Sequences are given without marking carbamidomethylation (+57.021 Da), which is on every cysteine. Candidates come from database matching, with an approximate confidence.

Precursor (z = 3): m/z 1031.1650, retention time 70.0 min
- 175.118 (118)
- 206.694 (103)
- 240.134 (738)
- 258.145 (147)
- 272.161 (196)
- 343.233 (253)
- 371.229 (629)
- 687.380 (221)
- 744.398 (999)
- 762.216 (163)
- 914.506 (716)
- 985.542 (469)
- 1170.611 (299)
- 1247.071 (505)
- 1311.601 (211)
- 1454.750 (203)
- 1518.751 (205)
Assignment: VTGLVEGNEYEFHVM[+15.9949]AENAAGIGPASGISR, very likely, 90%
Modifications: oxidation on M15
Molecular formula: C133H207N37O46S
Share of listed intensity explained: 89%
Backbone bonds with an ion: 10 of 29
From protein: Titin (Ttn, A2ASS6)
Location: 30003-30032
Species: Mus musculus
Order not fixed by the main ion series: V1-G3, G7-E17, N18-A19, G21-I22, P24-S29
Marked peaks:
y8	744.398
b3-H2O	240.134
y10	914.506
b4	371.229
y24++	1247.071
y11	985.542
y13	1170.611
a4	343.233
y7	687.380
y25++	1311.601
int(TGL)	272.161
b3	258.145
y1	175.118

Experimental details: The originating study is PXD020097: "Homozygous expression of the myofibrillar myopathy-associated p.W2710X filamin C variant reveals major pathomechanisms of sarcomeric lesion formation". The sample originates from Mus musculus. Sample conditions: material: soleus muscle fiber sarcoplasm, laser-microdissected; extract: tryptic digest. Proteolytic enzyme: trypsin. The peptides were measured on Q Exactive.